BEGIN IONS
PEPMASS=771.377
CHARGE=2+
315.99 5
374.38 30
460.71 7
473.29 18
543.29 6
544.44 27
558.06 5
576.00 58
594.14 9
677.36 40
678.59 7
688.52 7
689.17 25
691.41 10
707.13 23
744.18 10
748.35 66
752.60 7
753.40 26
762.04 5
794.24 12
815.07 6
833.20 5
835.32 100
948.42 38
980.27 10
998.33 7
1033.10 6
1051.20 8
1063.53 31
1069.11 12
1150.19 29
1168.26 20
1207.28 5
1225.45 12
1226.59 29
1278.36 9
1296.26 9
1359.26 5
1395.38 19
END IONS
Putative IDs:
  EGEYDLSGFAVGAVK: 99%
Molecular formula: C69H104N16O24; Monoisotopic mass: 1540.7409 Da; Explained intensity: 77%; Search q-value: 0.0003; Order not fixed by the main ion series: E1-E3
Assignments: y4 at 374.38, y5 at 473.29, y6 at 544.44, y7 at 691.41, y8 at 748.35, y9 at 835.32, y10 at 948.42, y11 at 1063.53, y12 at 1226.59, b3 at 315.99, b5 at 594.14, b6 at 707.13, b7 at 794.24, b9 at 998.33, b11 at 1168.26, b12 at 1225.45, b13 at 1296.26, b14 at 1395.38, b5-H2O at 576.00, b6-H2O at 689.17, b8-H2O at 833.20, b9-H2O at 980.27, b10-H2O at 1051.20, b12-H2O at 1207.28, b13-H2O at 1278.36

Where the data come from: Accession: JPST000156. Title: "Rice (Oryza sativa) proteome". The sample was obtained from Oryza sativa. Conditions of this sample: material: undifferentiated cultured cells; extract: tryptic digest; fraction: IEF fraction 1. Enzymatic digestion was performed using trypsin. Note that the instrument was LTQ Orbitrap. Low-resolution MS/MS; allow 0.5 m/z on fragment masses.